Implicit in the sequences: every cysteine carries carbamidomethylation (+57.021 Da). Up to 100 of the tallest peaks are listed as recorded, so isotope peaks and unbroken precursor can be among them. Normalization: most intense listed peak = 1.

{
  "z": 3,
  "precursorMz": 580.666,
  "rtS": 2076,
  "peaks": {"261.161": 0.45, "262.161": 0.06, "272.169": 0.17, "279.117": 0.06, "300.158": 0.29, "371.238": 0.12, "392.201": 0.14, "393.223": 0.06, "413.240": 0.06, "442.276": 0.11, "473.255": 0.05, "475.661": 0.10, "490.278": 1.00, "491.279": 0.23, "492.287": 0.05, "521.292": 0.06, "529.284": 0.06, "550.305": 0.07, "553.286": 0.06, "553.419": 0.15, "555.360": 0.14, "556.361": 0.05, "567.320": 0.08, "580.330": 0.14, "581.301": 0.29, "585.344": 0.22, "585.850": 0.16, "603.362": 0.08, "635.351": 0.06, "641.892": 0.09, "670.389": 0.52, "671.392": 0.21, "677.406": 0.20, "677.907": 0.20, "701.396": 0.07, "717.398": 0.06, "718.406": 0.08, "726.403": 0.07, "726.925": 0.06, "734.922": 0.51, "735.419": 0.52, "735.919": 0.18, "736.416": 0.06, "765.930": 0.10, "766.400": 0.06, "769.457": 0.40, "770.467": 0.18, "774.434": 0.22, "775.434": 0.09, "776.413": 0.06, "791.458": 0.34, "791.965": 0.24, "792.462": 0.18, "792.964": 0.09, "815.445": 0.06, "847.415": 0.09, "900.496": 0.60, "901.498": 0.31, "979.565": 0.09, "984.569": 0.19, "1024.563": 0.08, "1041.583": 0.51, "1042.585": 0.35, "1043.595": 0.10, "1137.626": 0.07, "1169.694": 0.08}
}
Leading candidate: SALN[+0.9840]ALKGPLGNLPAFR
Est. probability: 0.99
Mods: deamidation on N4
Molecular formula: C79H130N22O22
Protein's organism: Myxococcus xanthus
Neutral mass: 1738.976 Da
Annotated peaks:
* 300.158 = int. ALN[+0.9840]
* 393.223 = y3
* 413.240 = int. LN[+0.9840]AL
* 473.255 = y4-NH3
* 490.278 = y4
* 491.279 = y4 M+1
* 492.287 = y4 M+2
* 521.292 = y10^2
* 585.344 = y11^2
* 585.850 = y11^2 M+1
* 603.362 = y5
* 641.892 = y12^2
* 677.406 = y13^2
* 677.907 = y13^2 M+1
* 701.396 = b15-NH3^2
* 717.398 = y6
* 726.403 = y14-NH3^2
* 734.922 = y14^2
* 735.419 = y14^2 M+1
* 735.919 = y14^2 M+2
* 736.416 = y14^2 M+3
* 774.434 = y7
* 775.434 = y7 M+1
* 791.458 = y15^2
* 791.965 = y15^2 M+1
* 792.462 = y15^2 M+2
* 792.964 = y15^2 M+3
* 984.569 = y9
* 1024.563 = y10-NH3
* 1041.583 = y10
* 1042.585 = y10 M+1
* 1043.595 = y10 M+2
* 1137.626 = b12
* 1169.694 = y11

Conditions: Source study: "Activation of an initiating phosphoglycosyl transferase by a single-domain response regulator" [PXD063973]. The sample under study is from Myxococcus xanthus DK 1622. Sample conditions: strain: DK1622 background; material: cells. The digesting enzyme was trypsin. The mass spectrometer used was Orbitrap Exploris 480, with HCD as the fragmentation method.